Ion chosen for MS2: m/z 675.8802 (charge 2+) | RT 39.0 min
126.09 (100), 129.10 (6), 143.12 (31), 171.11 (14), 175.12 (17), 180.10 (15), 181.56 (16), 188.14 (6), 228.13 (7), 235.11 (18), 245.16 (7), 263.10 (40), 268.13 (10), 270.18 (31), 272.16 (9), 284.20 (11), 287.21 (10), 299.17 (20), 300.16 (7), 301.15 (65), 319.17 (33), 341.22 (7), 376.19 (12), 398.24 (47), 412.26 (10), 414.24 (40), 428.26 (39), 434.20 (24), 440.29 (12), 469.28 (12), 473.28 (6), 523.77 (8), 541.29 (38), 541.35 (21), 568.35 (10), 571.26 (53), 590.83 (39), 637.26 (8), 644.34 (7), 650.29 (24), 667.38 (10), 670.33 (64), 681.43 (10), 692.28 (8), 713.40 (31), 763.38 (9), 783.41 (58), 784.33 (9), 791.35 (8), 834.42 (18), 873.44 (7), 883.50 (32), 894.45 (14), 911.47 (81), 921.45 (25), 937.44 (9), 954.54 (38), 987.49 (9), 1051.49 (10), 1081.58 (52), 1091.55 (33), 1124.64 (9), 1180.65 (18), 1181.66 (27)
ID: GIVK[+42.0106]QIVHDSGR (0.99)
PTMs: acetylation on K4
Elemental formula: C58H99N19O18
Calculated monoisotopic mass: 1349.7415 Da
Explained intensity: 53%
Bond coverage: 9 of 11
Species: Saccharomyces cerevisiae
Stretches of unproven order: G1-I2, S10-G11
Assigned peaks: Imm-K(ac)-NH3 at 126.09, a2 at 143.12, b2 at 171.11, y1 at 175.12, b3 at 270.18, int. K[+42.0106]Q at 299.17, y3 at 319.17, b6++ at 341.22, int. VK[+42.0106]Q at 398.24, int. K[+42.0106]QI at 412.26, y4 at 434.20, b4 at 440.29, y9++ at 541.29, b5 at 568.35, y5 at 571.26, y10++ at 590.83, y6 at 670.33, b6 at 681.43, y7 at 783.41, y8-NH3 at 894.45, y8 at 911.47, y9 at 1081.58, y10 at 1180.65

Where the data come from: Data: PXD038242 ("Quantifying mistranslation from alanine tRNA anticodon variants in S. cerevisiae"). The specimen is from Saccharomyces cerevisiae. Protein cleavage by trypsin. Fragmentation: HCD; instrument: Orbitrap Eclipse.